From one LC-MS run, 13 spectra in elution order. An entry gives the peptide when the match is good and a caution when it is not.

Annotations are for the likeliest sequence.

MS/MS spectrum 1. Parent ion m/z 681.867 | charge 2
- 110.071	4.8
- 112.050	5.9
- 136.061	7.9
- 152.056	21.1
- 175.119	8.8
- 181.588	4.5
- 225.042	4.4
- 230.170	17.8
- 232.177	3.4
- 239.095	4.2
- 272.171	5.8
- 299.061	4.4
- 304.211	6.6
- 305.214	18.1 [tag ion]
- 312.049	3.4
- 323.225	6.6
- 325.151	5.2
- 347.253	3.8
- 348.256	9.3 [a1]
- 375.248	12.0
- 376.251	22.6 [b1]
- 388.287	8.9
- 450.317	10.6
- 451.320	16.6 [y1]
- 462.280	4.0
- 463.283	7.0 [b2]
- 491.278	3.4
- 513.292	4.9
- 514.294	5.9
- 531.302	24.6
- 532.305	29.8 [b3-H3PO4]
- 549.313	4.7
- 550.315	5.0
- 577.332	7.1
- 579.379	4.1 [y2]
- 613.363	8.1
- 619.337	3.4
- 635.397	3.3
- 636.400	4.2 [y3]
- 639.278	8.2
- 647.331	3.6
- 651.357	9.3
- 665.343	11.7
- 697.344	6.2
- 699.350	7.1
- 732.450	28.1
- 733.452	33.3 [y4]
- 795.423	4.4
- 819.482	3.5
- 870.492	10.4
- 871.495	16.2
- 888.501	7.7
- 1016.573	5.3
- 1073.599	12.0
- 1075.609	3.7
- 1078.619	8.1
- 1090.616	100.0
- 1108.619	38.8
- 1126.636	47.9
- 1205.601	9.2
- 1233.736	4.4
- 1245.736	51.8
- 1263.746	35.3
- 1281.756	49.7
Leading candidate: [TMTpro]-ASS[Phospho]PGQK[TMTpro]
Est. probability: 0.90
Not ruled out: none
Calculated mass: 1361.7201 Da | Bonds covered: 6 of 6 | From protein: Transcription initiation factor TFIID subunit 3 (Taf3, Q5HZG4) | Protein positions: 276-282

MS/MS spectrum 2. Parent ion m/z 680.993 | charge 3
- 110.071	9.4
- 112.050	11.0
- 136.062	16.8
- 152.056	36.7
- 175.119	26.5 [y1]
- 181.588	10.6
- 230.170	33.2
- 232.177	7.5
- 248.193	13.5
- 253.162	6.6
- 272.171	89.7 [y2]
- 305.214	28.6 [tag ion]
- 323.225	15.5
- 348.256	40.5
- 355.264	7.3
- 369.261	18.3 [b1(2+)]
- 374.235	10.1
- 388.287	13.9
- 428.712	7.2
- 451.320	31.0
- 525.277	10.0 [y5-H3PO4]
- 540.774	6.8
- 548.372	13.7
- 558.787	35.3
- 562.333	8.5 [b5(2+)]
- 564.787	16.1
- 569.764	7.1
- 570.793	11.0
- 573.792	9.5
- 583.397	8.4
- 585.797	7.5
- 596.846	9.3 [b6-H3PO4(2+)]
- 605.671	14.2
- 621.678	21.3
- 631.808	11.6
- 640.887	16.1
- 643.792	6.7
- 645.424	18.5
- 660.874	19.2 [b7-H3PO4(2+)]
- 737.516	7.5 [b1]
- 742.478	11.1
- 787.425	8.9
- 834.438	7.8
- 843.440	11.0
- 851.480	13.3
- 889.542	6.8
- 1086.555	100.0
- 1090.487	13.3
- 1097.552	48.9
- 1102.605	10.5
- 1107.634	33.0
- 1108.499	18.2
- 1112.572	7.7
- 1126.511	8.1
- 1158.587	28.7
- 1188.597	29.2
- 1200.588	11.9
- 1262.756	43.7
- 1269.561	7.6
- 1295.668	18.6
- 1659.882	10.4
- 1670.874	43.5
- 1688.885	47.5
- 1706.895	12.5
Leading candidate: [TMTpro]-K[TMTpro]PSSDS[Phospho]QPSS[Phospho]PR
Est. probability: 0.70
Not ruled out: [TMTpro]-K[TMTpro]PSSDS[Phospho]QPS[Phospho]SPR (prob. 0.20)
These differ only in where the modification sits.
From protein: Rho GTPase-activating protein 39 (Arhgap39, P59281) | Protein positions: 290-301

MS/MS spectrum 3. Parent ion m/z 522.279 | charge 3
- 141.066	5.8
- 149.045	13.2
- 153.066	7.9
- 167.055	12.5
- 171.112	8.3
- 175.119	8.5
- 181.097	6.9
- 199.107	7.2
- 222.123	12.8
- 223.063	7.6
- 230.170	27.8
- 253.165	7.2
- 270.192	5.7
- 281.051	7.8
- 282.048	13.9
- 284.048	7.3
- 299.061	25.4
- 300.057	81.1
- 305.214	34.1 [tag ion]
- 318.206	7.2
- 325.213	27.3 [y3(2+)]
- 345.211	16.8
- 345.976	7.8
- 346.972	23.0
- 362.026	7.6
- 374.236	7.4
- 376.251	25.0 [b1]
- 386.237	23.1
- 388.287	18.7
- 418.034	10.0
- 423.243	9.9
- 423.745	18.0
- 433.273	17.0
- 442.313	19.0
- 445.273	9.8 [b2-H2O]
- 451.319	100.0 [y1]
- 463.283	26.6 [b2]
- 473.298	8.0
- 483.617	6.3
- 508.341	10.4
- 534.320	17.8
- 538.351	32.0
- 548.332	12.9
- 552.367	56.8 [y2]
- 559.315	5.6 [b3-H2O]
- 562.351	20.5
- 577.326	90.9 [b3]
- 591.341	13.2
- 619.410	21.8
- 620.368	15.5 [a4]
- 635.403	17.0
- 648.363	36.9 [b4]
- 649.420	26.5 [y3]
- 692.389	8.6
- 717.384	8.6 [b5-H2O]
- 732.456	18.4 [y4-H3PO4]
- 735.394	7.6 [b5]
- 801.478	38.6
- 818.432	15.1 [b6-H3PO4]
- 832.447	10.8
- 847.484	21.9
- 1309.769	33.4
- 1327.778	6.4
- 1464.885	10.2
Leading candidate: [TMTpro]-ASNAST[Phospho]PTK[TMTpro]
Est. probability: 0.98
Not ruled out: none
Calculated mass: 1563.8155 Da | Bonds covered: 8 of 8 | From protein: Cyclin-dependent kinase 13 (Cdk13, Q69ZA1) | Protein positions: 490-498

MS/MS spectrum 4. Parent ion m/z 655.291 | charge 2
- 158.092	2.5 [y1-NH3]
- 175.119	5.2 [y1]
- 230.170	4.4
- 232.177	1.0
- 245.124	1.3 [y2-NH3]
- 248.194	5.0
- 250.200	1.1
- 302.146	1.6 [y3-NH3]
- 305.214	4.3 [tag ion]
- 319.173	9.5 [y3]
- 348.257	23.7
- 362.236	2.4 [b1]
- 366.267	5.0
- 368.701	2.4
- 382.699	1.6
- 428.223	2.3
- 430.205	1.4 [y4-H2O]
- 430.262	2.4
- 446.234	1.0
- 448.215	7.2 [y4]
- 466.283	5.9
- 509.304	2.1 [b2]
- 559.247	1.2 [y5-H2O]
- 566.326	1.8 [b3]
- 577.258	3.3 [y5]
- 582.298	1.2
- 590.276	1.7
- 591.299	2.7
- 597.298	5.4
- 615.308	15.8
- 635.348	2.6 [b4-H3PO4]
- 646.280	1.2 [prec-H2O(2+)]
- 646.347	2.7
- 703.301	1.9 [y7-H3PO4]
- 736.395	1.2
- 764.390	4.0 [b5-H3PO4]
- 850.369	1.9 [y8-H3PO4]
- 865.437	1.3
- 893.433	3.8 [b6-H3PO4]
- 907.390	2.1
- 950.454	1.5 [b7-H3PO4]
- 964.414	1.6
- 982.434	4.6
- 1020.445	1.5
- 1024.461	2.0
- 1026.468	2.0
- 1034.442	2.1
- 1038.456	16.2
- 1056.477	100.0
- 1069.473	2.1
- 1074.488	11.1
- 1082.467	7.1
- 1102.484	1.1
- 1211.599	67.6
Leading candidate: [TMTpro]-GFGS[Phospho]EEGSR
Est. probability: 0.99
Not ruled out: none
Calculated mass: 1308.5672 Da | Bonds covered: 7 of 8 | From protein: RNA-binding protein 8A (Rbm8a, Q9CWZ3) | Protein positions: 39-47

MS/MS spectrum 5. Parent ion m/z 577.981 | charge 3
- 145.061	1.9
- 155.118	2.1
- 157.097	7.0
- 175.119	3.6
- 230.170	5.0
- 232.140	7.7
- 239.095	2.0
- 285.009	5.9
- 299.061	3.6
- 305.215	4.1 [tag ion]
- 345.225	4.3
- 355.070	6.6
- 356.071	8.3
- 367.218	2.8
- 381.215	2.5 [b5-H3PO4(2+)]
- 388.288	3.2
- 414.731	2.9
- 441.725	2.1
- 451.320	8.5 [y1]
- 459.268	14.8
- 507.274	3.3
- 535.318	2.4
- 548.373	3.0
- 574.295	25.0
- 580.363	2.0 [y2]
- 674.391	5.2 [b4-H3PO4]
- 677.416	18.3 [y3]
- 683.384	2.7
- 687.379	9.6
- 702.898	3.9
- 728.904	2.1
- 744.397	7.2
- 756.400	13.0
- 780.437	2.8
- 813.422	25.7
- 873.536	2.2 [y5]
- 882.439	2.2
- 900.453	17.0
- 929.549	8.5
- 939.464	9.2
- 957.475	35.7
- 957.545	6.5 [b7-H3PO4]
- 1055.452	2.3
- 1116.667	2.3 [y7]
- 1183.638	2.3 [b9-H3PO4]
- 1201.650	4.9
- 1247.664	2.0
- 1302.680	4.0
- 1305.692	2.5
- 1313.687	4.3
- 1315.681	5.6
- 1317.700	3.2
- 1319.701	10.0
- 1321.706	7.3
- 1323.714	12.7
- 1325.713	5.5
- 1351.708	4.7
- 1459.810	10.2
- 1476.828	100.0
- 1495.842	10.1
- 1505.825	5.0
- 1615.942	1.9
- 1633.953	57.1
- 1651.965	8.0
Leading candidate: [TMTpro]-S[Phospho]GSRSPVPEK[TMTpro]
Est. probability: 0.40
Not ruled out: [TMTpro]-SGSRS[Phospho]PVPEK[TMTpro] (prob. 0.35); [TMTpro]-SGS[Phospho]RSPVPEK[TMTpro] (prob. 0.15)
These differ only in where the modification sits.
From protein: Serine/arginine-rich splicing factor 5 (Srsf5, O35326) | Protein positions: 226-235

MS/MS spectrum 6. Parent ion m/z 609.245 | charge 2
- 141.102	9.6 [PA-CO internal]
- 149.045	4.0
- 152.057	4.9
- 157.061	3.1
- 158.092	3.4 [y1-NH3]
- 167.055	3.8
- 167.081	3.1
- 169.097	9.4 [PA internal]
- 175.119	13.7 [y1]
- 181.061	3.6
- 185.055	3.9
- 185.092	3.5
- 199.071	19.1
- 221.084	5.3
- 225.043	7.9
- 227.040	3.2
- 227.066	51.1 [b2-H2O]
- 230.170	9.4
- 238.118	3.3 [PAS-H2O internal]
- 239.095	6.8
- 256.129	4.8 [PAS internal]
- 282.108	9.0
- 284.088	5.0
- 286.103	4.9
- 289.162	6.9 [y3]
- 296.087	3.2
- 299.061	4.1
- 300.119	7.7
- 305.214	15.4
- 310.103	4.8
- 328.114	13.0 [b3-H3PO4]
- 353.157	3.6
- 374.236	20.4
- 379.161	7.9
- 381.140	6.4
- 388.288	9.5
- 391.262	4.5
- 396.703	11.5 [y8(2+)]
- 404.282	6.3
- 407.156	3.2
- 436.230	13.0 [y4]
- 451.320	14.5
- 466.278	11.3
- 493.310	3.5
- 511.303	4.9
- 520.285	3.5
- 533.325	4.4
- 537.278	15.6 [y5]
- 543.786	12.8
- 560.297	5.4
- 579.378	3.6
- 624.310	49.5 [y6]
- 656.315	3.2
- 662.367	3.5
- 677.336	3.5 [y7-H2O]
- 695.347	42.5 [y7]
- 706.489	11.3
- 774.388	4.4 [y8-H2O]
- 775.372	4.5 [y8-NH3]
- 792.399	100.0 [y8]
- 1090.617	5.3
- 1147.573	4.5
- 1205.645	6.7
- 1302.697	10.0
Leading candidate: [Acetyl]-SDT[Phospho]PASTFGGR
Est. probability: 0.55
Not ruled out: [Acetyl]-S[Phospho]DTPASTFGGR (prob. 0.40)
These differ only in where the modification sits.
From protein: Coagulation factor XIII A chain (F13a1, Q8BH61) | Protein positions: 2-12

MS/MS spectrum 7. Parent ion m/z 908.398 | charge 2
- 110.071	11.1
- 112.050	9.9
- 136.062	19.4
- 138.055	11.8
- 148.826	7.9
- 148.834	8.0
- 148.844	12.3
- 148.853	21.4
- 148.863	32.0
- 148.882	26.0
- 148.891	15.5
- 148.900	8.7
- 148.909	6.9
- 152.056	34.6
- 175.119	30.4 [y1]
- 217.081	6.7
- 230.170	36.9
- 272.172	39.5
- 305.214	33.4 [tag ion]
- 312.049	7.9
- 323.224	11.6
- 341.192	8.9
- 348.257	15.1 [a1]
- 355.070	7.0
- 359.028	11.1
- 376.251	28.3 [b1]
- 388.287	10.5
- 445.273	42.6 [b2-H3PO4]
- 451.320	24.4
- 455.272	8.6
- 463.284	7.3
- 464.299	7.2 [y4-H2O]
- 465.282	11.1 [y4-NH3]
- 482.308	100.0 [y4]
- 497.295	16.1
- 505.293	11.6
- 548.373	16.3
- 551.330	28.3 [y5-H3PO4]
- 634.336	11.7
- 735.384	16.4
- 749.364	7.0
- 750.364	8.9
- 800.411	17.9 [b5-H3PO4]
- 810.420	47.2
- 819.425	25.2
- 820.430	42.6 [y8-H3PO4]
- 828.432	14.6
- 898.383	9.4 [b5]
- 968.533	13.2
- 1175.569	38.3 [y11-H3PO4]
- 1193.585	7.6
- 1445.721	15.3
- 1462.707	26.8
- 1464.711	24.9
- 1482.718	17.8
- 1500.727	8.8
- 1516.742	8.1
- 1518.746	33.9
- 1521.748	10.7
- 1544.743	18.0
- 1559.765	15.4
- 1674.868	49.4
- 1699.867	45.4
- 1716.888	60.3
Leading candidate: [TMTpro]-AS[Phospho]PEEPGDS[Phospho]PPLR
Est. probability: 0.98
Not ruled out: none
Calculated mass: 1814.7814 Da | Bonds covered: 4 of 12 | From protein: Sterol regulatory element-binding protein cleavage-activating protein (Scap, Q6GQT6) | Protein positions: 842-854

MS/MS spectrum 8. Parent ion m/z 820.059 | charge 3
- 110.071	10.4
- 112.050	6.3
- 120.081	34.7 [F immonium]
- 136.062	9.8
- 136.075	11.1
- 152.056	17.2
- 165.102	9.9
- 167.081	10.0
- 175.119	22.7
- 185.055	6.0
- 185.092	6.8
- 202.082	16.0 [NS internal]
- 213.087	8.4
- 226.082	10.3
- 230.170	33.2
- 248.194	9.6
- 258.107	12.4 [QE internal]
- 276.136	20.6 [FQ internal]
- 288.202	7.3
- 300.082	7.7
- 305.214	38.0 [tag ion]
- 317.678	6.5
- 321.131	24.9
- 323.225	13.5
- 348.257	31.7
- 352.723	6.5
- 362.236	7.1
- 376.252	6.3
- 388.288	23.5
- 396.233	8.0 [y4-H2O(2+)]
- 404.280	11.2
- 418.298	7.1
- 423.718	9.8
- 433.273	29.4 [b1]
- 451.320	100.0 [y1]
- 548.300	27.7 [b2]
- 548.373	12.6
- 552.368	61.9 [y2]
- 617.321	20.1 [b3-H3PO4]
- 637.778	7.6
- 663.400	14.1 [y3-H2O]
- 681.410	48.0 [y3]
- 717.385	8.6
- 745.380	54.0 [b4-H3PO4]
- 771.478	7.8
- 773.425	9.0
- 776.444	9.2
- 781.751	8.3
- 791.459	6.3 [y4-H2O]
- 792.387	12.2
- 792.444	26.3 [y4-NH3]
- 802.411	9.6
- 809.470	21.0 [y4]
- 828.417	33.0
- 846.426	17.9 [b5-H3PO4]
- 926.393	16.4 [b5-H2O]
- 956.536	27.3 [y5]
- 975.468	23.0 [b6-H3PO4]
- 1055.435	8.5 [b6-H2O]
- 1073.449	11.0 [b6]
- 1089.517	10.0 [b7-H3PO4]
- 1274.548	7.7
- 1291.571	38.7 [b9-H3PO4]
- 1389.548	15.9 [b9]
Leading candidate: [TMTpro]-QDS[Phospho]QTENSDIFQETK[TMTpro]
Est. probability: 0.99
Not ruled out: none
Calculated mass: 2457.1558 Da | Bonds covered: 9 of 14 | From protein: Thyroid hormone receptor interactor 11 (Trip11, B2RY51) | Protein positions: 981-995

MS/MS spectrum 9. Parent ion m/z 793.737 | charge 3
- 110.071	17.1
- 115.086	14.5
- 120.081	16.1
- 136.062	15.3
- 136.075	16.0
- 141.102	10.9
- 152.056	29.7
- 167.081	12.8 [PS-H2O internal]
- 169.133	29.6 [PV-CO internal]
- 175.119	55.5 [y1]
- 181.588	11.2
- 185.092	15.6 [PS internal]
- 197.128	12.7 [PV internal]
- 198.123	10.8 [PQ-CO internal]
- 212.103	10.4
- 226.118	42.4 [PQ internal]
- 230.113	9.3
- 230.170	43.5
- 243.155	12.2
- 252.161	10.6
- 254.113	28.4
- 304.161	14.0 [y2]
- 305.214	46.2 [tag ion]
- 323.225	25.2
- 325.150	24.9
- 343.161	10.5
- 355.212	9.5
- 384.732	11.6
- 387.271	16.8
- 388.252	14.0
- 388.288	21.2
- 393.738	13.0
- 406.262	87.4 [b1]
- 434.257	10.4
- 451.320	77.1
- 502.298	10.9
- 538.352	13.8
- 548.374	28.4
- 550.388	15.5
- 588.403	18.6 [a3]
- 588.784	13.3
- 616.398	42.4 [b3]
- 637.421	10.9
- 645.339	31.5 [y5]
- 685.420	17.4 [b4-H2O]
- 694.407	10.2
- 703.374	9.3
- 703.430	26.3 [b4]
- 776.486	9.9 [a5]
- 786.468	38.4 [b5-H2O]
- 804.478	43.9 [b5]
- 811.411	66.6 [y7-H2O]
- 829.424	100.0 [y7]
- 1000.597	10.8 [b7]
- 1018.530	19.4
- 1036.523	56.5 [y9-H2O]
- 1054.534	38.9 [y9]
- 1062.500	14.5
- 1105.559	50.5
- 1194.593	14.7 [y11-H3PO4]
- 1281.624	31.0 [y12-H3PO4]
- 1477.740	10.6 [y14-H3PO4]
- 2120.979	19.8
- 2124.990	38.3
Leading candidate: [TMTpro]-TPISTPVSGT[Phospho]PQPSPMIER
Est. probability: 0.90
Not ruled out: none
Calculated mass: 2378.1878 Da | Bonds covered: 10 of 18 | From protein: BAR/IMD domain-containing adapter protein 2-like 1 (Baiap2l1, Q9DBJ3) | Protein positions: 248-266

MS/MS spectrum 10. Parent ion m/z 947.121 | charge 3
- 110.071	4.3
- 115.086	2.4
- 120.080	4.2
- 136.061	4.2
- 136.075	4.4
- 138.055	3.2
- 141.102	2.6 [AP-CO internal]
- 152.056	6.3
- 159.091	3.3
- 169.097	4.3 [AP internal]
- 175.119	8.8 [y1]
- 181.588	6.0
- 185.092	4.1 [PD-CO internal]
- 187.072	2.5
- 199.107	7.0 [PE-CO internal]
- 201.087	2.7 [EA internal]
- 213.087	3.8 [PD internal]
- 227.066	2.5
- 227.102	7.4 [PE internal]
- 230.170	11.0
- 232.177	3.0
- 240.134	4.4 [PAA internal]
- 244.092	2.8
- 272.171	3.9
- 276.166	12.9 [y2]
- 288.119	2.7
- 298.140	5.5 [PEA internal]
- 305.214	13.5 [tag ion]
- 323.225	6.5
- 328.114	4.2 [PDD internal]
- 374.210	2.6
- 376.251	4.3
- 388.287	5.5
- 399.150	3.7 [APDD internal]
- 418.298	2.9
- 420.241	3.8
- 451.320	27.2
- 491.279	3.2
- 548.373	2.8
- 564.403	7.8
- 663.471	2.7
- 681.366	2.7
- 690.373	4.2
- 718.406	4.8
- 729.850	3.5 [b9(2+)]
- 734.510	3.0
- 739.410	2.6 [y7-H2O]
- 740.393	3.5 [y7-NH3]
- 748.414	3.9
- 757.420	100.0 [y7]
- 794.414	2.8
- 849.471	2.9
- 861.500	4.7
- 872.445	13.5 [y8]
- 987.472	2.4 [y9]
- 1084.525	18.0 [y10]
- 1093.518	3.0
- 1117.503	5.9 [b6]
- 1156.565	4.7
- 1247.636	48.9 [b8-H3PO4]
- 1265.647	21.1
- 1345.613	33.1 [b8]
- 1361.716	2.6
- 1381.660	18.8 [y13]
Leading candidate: [TMTpro]-SRS[Phospho]ELC[Carbamidomethyl]LDLPEAPDDPAALETR
Est. probability: 0.55
Not ruled out: [TMTpro]-S[Phospho]RSELC[Carbamidomethyl]LDLPEAPDDPAALETR (prob. 0.30)
These differ only in where the modification sits.
From protein: KN motif and ankyrin repeat domain-containing protein 2 (Kank2, Q8BX02) | Protein positions: 246-267

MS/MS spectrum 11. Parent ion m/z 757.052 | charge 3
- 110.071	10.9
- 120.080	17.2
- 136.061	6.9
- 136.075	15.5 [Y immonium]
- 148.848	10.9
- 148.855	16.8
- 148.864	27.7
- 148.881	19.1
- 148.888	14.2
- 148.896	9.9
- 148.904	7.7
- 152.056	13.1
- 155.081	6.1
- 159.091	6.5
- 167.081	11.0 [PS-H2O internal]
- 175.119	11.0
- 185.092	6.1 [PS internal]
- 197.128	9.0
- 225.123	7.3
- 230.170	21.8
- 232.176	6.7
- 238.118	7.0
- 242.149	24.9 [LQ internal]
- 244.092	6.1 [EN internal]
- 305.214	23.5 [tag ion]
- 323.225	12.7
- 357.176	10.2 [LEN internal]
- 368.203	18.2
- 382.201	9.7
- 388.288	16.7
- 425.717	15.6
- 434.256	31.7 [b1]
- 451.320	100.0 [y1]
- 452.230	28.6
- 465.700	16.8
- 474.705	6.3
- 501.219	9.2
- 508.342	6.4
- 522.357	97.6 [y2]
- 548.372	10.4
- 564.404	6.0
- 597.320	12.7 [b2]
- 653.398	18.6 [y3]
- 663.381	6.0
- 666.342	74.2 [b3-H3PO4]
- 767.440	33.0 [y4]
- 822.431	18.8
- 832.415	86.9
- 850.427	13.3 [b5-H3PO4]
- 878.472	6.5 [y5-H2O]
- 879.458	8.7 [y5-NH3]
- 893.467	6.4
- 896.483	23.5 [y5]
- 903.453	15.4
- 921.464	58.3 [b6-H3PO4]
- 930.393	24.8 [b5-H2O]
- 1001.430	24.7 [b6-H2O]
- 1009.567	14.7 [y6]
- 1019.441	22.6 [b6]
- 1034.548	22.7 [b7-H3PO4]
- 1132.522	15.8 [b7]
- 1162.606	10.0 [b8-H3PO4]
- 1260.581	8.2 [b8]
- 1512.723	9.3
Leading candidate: [TMTpro]-EYS[Phospho]PSALQLENMAK[TMTpro]
Est. probability: 0.99
Not ruled out: none
Calculated mass: 2268.1358 Da | Bonds covered: 10 of 13 | From protein: FYVE and coiled-coil domain-containing protein 1 (Fyco1, Q8VDC1) | Protein positions: 327-340

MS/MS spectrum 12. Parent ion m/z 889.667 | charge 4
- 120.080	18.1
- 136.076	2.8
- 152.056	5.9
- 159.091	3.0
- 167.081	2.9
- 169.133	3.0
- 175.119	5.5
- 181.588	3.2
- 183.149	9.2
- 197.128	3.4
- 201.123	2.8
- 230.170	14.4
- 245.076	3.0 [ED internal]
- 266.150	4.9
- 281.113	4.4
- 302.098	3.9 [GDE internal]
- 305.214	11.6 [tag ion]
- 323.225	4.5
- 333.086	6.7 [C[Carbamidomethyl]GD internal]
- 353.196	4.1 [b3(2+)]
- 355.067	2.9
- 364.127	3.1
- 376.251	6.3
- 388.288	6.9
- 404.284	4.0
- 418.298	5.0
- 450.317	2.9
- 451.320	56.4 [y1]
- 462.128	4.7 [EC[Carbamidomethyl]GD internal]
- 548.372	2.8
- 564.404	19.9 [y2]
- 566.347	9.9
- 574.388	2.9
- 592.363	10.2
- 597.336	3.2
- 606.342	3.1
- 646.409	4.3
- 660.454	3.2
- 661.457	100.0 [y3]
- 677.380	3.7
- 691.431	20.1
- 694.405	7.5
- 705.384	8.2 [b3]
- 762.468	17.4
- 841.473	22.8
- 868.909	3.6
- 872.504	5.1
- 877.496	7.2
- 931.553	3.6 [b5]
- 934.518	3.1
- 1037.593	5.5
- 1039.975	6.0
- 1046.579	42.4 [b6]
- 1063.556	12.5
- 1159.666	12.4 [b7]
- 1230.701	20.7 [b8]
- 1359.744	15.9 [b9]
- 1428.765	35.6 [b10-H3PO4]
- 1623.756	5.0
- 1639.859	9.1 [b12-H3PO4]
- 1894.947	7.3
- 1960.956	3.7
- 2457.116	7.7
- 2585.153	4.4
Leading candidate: [TMTpro]-REDLLDLAES[Phospho]PNAS[Phospho]DTEC[Carbamidomethyl]GDEIPLK[TMTpro]
Est. probability: 0.65
Not ruled out: [TMTpro]-REDLLDLAES[Phospho]PNASDT[Phospho]EC[Carbamidomethyl]GDEIPLK[TMTpro] (prob. 0.25)
These differ only in where the modification sits.
From protein: GRAM domain-containing protein 4 (Gramd4, Q8CB44) | Protein positions: 66-90

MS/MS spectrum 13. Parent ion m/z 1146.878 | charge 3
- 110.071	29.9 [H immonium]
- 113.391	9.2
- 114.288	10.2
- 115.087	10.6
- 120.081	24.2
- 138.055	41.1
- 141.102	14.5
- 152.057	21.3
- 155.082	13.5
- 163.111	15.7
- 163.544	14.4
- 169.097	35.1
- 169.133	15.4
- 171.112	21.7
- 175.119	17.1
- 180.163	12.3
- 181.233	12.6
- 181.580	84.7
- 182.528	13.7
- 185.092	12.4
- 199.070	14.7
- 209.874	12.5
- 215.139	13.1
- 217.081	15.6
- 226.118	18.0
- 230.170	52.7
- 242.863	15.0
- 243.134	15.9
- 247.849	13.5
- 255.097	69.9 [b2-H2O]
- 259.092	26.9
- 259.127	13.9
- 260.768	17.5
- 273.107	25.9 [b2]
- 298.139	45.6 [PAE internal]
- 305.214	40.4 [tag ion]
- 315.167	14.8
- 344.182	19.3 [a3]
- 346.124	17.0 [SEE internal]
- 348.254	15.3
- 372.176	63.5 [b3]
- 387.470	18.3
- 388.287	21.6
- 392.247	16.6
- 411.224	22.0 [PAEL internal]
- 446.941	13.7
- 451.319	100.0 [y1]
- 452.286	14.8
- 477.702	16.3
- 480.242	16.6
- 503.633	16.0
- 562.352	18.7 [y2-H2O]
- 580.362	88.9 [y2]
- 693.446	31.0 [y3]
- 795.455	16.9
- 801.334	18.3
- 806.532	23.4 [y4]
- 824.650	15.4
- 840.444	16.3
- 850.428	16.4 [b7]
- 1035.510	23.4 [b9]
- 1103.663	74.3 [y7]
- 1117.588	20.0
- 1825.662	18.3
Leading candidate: [Acetyl]-TEVLDLHGQDSDGGSEEMVLT[Phospho]PAELIEK[TMTpro]
Est. probability: 0.65
Not ruled out: [Acetyl]-TEVLDLHGQDS[Phospho]DGGSEEMVLTPAELIEK[TMTpro] (prob. 0.15); [Acetyl]-TEVLDLHGQDSDGGS[Phospho]EEMVLTPAELIEK[TMTpro] (prob. 0.10)
These differ only in where the modification sits.
From protein: DNA replication complex GINS protein SLD5 (Gins4, Q99LZ3) | Protein positions: 2-29

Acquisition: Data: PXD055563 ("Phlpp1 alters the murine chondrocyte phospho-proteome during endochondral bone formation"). Source organism: Mus musculus. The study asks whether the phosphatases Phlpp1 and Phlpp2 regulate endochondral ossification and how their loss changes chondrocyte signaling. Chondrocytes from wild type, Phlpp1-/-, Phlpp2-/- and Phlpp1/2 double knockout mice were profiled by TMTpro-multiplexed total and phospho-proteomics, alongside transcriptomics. Recorded for this sample: material: chondrocytes; extract: phosphopeptide enriched (Fe-NTA); fraction: 09. The enzyme used for digestion was trypsin. MS instrument: Orbitrap Fusion Lumos.